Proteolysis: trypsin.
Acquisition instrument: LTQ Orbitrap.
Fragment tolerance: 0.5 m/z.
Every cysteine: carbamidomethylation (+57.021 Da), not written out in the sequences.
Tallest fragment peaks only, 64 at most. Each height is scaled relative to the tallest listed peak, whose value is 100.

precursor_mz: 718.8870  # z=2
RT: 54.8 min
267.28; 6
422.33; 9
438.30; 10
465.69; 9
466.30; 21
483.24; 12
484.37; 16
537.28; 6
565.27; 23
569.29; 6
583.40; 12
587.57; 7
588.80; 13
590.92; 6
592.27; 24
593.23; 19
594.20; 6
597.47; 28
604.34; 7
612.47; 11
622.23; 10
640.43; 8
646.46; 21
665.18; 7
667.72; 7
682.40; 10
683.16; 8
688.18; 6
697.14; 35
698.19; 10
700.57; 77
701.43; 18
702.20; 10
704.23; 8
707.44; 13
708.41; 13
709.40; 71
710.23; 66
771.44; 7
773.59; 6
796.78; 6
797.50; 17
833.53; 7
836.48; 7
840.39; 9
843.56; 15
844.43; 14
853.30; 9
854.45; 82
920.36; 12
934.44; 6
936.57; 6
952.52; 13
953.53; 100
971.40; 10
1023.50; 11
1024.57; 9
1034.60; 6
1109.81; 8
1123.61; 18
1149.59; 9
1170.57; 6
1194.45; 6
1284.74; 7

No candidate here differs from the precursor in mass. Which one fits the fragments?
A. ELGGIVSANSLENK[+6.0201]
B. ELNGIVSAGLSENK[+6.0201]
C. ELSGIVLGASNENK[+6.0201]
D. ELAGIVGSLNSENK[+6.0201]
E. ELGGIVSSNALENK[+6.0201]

Option D. Matching the b and y ions to the spectrum gives 8 for A, 7 for B, 6 for C, 15 for D and 7 for E.

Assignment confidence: 0.99
Peaks accounted for: 267.28 y2, 466.30 b5-H2O or y4-NH3, 483.24 y4, 484.37 b5, 565.27 b6-H2O, 583.40 b6, 597.47 y5, 640.43 b7, 797.50 y7, 836.48 y8-H2O, 840.39 b9, 854.45 y8, 953.53 y9, 1023.50 b11-H2O, 1123.61 y11, 1170.57 b12, 1284.74 b13